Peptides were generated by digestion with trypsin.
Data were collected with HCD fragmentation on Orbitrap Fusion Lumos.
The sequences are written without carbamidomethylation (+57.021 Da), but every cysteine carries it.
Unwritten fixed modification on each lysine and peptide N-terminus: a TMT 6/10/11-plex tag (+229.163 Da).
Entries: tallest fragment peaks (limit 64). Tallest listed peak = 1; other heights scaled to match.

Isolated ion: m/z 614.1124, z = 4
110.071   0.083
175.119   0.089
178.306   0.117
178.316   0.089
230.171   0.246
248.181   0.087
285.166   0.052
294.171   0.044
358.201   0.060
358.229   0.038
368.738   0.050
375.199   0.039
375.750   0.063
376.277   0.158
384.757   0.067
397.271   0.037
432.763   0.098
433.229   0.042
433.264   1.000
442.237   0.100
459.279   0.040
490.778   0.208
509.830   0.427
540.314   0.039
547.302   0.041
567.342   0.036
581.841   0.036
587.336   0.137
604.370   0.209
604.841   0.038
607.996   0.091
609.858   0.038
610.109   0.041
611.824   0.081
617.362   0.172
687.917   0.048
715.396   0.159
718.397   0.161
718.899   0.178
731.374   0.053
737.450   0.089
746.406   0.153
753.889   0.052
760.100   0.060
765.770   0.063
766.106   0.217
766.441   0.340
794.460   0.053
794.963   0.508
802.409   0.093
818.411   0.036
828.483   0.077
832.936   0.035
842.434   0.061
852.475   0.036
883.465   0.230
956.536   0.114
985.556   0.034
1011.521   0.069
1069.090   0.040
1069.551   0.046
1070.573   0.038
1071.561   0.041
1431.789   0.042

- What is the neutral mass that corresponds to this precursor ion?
  The value is 2452.420 Da, the product of (m/z − 1.00728) and 4.

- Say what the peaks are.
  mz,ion
230.171,intact tag
375.750,b2++
376.277,y1
433.264,b3++
490.778,b4++
509.830,y5++
540.314,b5++
567.342,y6++
604.370,y3
609.858,precursor-NH3++++
610.109,precursor-NH3++++ M+1
617.362,b10+++
687.917,y8++
718.397,b8++
718.899,b8++ M+1
737.450,y9++
794.963,y10++
852.475,y11++

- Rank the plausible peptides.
  KYN(deam)DVQLDGKPMK
Estimated confidence: secure